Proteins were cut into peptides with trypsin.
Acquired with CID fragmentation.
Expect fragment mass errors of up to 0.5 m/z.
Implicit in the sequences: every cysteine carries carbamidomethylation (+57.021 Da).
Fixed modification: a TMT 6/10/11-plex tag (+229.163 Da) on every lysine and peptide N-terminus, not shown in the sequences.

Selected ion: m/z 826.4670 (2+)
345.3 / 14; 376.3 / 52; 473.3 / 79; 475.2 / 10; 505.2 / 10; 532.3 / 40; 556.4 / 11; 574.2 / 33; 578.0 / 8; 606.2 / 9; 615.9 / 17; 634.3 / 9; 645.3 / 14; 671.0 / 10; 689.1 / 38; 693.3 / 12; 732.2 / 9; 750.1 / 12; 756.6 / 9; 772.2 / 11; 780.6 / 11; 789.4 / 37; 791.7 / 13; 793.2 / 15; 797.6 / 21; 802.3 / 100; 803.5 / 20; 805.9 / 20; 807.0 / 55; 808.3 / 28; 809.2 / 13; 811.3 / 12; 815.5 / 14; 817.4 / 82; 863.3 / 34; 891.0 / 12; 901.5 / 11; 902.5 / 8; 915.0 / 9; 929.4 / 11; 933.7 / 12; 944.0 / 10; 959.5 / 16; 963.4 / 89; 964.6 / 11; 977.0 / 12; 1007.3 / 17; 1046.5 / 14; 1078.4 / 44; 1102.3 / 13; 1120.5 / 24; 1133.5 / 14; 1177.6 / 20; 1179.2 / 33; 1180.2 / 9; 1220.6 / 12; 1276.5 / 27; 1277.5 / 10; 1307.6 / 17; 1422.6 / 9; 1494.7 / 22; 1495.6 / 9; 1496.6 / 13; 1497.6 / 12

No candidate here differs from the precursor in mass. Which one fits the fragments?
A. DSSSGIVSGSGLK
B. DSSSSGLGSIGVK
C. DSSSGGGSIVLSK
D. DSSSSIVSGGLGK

Candidate B. Matched ions (b and y): 8 for A, 21 for B, 9 for C and 11 for D.

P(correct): 0.99
Assigned peaks: 376.3 -> y1 | 475.2 -> y2 | 532.3 -> y3 | 606.2 -> b4 | 645.3 -> y4 | 693.3 -> b5 | 732.2 -> b6-18 | 750.1 -> b6 | 789.4 -> y6 | 817.4 -> parent-18^2 | 863.3 -> b7 | 902.5 -> y7 | 959.5 -> y8 | 1007.3 -> b9 | 1046.5 -> y9 | 1120.5 -> b10 | 1133.5 -> y10 | 1177.6 -> b11 | 1220.6 -> y11 | 1276.5 -> b12 | 1277.5 -> b12 M+1 | 1307.6 -> y12